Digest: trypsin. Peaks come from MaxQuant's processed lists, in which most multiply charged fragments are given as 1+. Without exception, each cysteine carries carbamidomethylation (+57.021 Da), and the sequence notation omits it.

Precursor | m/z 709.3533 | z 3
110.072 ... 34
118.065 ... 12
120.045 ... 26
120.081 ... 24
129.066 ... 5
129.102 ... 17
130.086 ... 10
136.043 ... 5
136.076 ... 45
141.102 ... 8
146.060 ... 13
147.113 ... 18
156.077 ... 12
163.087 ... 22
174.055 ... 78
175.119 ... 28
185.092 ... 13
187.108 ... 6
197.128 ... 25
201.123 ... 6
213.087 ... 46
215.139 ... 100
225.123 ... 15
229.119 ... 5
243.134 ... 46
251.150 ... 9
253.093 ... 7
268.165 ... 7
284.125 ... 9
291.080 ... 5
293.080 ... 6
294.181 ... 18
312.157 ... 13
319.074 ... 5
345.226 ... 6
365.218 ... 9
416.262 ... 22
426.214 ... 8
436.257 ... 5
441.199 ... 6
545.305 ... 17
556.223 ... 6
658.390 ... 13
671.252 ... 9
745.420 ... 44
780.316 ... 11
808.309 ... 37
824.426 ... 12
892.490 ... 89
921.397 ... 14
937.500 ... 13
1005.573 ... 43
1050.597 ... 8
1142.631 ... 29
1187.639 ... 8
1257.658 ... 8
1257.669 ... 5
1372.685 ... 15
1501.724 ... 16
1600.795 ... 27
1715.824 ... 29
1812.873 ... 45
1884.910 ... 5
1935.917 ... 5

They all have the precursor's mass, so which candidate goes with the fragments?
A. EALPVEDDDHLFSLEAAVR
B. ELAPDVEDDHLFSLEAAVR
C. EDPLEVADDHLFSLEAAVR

Best fit: B

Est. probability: 99%
Peak labels: 110.072 (imm. H), 120.081 (imm. F), 175.119 (y_1), 185.092 (internal-PD-CO), 201.123 (internal-SL), 213.087 (internal-PD), 215.139 (a_2), 225.123 (b_2-H2O), 229.119 (internal-VE), 243.134 (b_2), 251.150 (internal-HL), 253.093 (internal-DH), 284.125 (internal-APD), 312.157 (internal-PDV), 345.226 (y_3), 416.262 (y_4), 441.199 (internal-PDVE), 545.305 (y_5), 556.223 (internal-PDVED), 658.390 (y_6), 671.252 (internal-PDVEDD), 745.420 (y_7), 892.490 (y_8), 1005.573 (y_9), 1142.631 (y_10), 1257.658 (y_11), 1372.685 (y_12), 1501.724 (y_13), 1600.795 (y_14), 1715.824 (y_15), 1812.873 (y_16)